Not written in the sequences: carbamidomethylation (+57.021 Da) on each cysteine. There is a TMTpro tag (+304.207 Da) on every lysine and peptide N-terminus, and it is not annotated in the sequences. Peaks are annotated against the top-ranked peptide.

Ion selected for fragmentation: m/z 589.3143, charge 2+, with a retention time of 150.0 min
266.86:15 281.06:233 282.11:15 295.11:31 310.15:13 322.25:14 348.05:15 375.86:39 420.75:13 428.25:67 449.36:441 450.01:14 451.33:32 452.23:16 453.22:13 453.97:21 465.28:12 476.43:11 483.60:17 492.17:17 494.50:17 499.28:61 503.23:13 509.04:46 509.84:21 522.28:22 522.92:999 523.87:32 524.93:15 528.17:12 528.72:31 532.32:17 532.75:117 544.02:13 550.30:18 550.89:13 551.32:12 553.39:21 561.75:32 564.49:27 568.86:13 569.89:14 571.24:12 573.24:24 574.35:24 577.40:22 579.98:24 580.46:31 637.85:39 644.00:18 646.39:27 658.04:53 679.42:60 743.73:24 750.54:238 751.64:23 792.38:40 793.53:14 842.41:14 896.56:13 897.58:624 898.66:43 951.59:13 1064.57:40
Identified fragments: 281.06: y2, 428.25: y3, 499.28: y4, 646.39: y5, 679.42: b3, 750.54: b4, 897.58: b5, 580.46: precursor-H2O(2+), 751.64: b4 M+1, 898.66: b5 M+1
Call: NLFAFFD
Confidence: 90%
PTMs: only the fixed ones; Chemical formula: C52[13C]7H81N9[15N]2O14; Precursor mass error: +0.0 ppm; Source protein: Aspartate aminotransferase, mitochondrial (Got2, P05202); Organism: Mus musculus; Neutral mass: 1176.614 Da; Termini: one end was not made by the enzyme

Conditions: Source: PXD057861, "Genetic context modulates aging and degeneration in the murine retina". Species sampled: Mus musculus. Sample conditions: material: retina; mixed conditions: nine mouse strains at 4, 12 and 18 months, both sexes, plus pooled carrier channel. For digestion, trypsin was used. Which instrument and fragmentation? Orbitrap Eclipse and CID. Fragment m/z values are accurate only to about 0.5.